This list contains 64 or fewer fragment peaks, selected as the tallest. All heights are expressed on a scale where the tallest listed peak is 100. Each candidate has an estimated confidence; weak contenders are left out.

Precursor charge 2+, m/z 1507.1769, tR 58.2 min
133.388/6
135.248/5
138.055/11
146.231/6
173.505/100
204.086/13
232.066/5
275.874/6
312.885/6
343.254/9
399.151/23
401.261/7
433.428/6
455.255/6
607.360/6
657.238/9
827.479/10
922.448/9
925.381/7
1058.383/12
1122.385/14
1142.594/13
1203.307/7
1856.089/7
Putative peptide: (tmt)-LLNQEEGEYYNVPIPEGDEEGNM(ox)E (confidence 0.50) or (tmt)-LLNQEEGEYYNVPIP(ox)EGDEEGNME (confidence 0.10) or other (confidence 0.40)
Neutral mass: 3012.339 Da
Peak labels under the best match:
  343.254 b1
  827.479 b5
  1122.385 y10
  1142.594 b8

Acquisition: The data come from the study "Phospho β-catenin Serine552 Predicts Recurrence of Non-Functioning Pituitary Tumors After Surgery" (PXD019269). Species of origin: Homo sapiens. Experimental condition: material: pituitary tumour tissue; clinical group: non-functioning pituitary tumour; extract: TiO2 phosphopeptide enrichment; tmt channels: non-invasive/non-recurrent (126), invasive (127, 129), recurrent (130); fraction: bRPLC fraction 10. The digest was prepared with trypsin. These are HCD spectra acquired on LTQ Orbitrap.